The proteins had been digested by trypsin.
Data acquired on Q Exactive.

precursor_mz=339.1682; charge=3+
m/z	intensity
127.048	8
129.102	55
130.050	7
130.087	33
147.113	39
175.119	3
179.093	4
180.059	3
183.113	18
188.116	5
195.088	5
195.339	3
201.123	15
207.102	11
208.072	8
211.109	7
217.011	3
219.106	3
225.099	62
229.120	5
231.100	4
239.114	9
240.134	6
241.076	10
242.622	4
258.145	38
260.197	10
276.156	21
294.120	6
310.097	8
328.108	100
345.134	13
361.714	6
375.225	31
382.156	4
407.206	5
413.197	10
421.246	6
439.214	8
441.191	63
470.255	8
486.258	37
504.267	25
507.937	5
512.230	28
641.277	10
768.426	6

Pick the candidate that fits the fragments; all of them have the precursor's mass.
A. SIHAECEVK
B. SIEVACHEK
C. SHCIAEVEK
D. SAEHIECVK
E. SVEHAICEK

Best fit: C
In terms of matched b and y ions, the counts are 5 for A, 3 for B, 10 for C, 1 for D and 2 for E.

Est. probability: 99%
Peak identities: 129.102 y1-H2O, 130.087 y1-NH3, 147.113 y1, 188.116 y3²⁺, 201.123 internal-EV-CO, 211.109 internal-EV-H2O, 225.099 b2, 229.120 internal-EV, 241.076 internal-HC, 258.145 y2-H2O, 276.156 y2, 310.097 b3-H2O, 328.108 b3, 375.225 y3, 413.197 a4, 441.191 b4, 486.258 y4-H2O, 504.267 y4, 512.230 b5, 641.277 b6